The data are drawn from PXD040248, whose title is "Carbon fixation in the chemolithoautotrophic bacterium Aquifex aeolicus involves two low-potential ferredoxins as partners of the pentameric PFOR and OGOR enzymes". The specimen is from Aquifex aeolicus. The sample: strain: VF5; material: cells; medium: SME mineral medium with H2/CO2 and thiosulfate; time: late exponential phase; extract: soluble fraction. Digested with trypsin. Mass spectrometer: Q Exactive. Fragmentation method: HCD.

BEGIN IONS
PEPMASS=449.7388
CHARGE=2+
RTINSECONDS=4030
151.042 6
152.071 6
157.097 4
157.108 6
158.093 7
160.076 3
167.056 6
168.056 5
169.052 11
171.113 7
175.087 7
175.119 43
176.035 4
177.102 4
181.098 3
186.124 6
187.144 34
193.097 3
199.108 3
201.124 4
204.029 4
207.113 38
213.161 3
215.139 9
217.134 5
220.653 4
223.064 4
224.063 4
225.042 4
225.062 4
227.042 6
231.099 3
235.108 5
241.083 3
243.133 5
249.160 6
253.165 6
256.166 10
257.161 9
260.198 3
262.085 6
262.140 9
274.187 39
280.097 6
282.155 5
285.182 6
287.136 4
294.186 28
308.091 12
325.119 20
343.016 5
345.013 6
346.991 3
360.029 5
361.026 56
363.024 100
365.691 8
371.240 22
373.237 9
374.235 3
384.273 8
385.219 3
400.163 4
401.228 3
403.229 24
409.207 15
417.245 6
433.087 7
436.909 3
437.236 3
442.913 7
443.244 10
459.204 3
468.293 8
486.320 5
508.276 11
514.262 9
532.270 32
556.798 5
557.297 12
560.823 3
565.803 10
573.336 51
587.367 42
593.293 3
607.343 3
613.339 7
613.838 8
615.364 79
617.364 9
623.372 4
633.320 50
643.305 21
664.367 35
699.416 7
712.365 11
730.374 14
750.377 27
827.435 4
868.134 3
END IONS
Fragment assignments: y2 (262.140), y3 (409.207), y4 (508.276), y5 (607.343), y6 (664.367), y7 (827.435), b2 (235.108), a2 (207.113)
Peptide matches:
  AYGVVFDK 0.90
Formula: C43H63N9O12
Precursor error: +3.8 ppm
Backbone bonds with an ion: 6 of 7
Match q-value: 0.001
From protein: Fumarate reductase iron-sulfur subunit (frdB2, O66892)
Location: 158-165
Stretches of unproven order: D7-K8
Another precursor seems to contribute: TLRPFPTEEVR, 3+, precursor 448.91. Ions: y1 (175.119), b2 (215.139), y2 (274.187), b3 (371.240), y3 (403.229), b4 (468.293), y4 (532.270), b5 (615.364), y5 (633.320), y6 (730.374)